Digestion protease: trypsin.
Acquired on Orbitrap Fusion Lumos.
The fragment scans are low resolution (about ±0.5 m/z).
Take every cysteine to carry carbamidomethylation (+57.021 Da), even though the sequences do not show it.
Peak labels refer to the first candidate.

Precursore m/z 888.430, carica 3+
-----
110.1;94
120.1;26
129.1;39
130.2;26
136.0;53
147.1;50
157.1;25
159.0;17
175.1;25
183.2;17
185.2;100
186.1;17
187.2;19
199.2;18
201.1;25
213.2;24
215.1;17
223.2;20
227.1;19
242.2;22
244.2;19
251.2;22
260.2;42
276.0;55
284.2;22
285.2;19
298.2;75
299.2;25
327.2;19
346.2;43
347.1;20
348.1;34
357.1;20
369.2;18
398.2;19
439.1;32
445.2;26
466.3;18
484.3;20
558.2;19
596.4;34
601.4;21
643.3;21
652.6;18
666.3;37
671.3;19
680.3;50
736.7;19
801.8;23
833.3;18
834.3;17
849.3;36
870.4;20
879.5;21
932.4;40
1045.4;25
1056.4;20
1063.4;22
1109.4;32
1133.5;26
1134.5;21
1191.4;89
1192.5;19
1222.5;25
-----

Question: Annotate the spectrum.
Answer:
  147.1 y1
  260.2 y2
  1191.4 y10
  596.4 y10(2+)
  398.2 y10(3+)
  1056.4 y17(2+)
  276.0 b2
  439.1 b3
  849.3 b6
  1109.4 b8
  1222.5 b9
  680.3 b10(2+)
  129.1 y1-H2O
  242.2 y2-H2O
  357.1 y3-H2O
  671.3 b10-H2O(2+)
  110.1 immonium H
  120.1 immonium F
  136.0 immonium Y
  1192.5 y10 isotope

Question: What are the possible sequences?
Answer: {"DCYICHFLLHLPFTGREEDLK": "confident"}

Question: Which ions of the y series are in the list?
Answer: y1, y2, y10 and y17.

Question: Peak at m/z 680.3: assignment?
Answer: m/z 680.3 is b10(2+): the first 10 residues (DCYICHFLLH), charge 2+.

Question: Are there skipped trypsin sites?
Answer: 1 missed: after R16.

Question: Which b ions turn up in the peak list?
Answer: b2, b3, b6, b8, b9 and b10.